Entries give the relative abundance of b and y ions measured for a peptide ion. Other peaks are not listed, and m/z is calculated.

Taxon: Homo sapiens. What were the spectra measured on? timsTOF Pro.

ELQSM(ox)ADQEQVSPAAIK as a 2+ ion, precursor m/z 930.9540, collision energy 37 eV
picco 243.134: 26 b2+
picco 260.197: 30 y2+
picco 331.234: 37 y3+
picco 371.193: 27 b3+
picco 402.271: 17 y4+
picco 458.225: 7 b4+
picco 499.324: 85 y5+
picco 586.356: 100 y6+
picco 605.260: 42 b5+
picco 676.297: 52 b6+
picco 685.424: 26 y7+
picco 791.324: 19 b7+
picco 813.483: 17 y8+
picco 919.383: 52 b8+
picco 942.525: 19 y9+
picco 1048.425: 13 b9+
picco 1070.584: 16 y10+
picco 1176.484: 20 b10+
picco 1185.611: 7 y11+
picco 1256.648: 24 y12+
picco 1275.552: 10 b11+
picco 1362.584: 16 b12+
picco 1530.674: 10 b14+

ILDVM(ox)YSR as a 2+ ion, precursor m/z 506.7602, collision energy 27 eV
picco 342.202: 100 b3+
picco 425.214: 43 y3+
picco 572.250: 39 y4+
picco 588.306: 41 b5+
picco 671.318: 68 y5+
picco 751.370: 82 b6+
picco 786.345: 73 y6+
picco 899.429: 61 y7+

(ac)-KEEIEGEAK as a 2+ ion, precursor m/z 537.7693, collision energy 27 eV
picco 300.155: 27 b2+
picco 347.193: 18 y3+
picco 404.214: 36 y4+
picco 429.198: 28 b3+
picco 533.257: 100 y5+
picco 542.282: 21 b4+
picco 646.341: 61 y6+
picco 671.325: 35 b5+
picco 775.383: 25 y7+

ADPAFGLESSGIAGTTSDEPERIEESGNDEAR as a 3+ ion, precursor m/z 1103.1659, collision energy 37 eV
picco 355.161: 54 b4+
picco 490.226: 99 y4+
picco 502.230: 23 b5+
picco 672.335: 61 b7+
picco 801.378: 32 b8+
picco 815.869: 100 y14++
picco 873.382: 93 y15++
picco 975.442: 83 b10+
picco 1046.457: 94 y19++
picco 1081.975: 94 y20++
picco 1167.028: 68 y22++
picco 1216.584: 63 b13+
picco 1477.168: 82 y28++

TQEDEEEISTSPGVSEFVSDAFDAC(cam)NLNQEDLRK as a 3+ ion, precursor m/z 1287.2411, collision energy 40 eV
picco 230.114: 92 b2+
picco 732.268: 98 b6+
picco 847.402: 73 y14++
picco 861.311: 27 b7+
picco 1249.507: 100 b11+

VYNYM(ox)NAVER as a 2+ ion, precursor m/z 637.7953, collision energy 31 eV
picco 377.182: 100 b3+
picco 403.230: 54 y3+
picco 540.245: 26 b4+
picco 588.310: 11 y5+
picco 687.281: 60 b5+
picco 735.345: 31 y6+
picco 898.409: 18 y7+
picco 971.429: 47 b8+
picco 1012.452: 43 y8+
picco 1175.515: 17 y9+

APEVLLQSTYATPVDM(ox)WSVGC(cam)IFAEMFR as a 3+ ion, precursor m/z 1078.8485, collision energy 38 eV
picco 298.140: 64 b3+
picco 322.187: 94 y2+
picco 397.208: 69 b4+
picco 453.228: 92 y3+
picco 582.270: 23 y4+
picco 615.294: 84 y10++
picco 623.376: 55 b6+
picco 653.308: 75 y5+
picco 751.435: 36 b7+
picco 751.850: 100 y12++
picco 800.376: 57 y6+
picco 838.467: 71 b8+
picco 913.460: 41 y7+
picco 939.515: 63 b9+
picco 980.941: 45 y16++
picco 1031.465: 53 y17++
picco 1066.984: 52 y18++
picco 1073.491: 17 y8+
picco 1102.578: 36 b10+
picco 1130.512: 52 y9+
picco 1173.615: 29 b11+
picco 1229.581: 30 y10+
picco 1242.555: 57 y21++
picco 1274.663: 21 b12+

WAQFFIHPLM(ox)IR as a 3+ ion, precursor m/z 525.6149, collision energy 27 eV
picco 258.124: 38 b2+
picco 391.721: 57 y6++
picco 514.261: 86 b8++
picco 521.797: 75 y8++
picco 595.331: 43 y9++
picco 645.375: 78 y5+
picco 659.360: 11 y10++
picco 680.319: 53 b5+
picco 694.879: 100 y11++
picco 782.434: 59 y6+
picco 895.518: 31 y7+

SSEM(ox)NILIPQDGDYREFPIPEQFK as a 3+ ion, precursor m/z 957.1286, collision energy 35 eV
picco 565.192: 51 b5+
picco 648.335: 50 y5+
picco 678.276: 100 b6+
picco 813.402: 86 y13++
picco 858.472: 7 y7+
picco 904.444: 35 b8+
picco 983.471: 44 y16++

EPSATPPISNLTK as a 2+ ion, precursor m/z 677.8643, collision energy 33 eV
picco 486.219: 74 b5+
picco 562.320: 68 y5+
picco 675.404: 58 y6+
picco 772.456: 40 y7+
picco 793.409: 27 b8+
picco 869.509: 100 y8+
picco 970.557: 9 y9+
picco 1041.594: 43 y10+
picco 1128.626: 76 y11+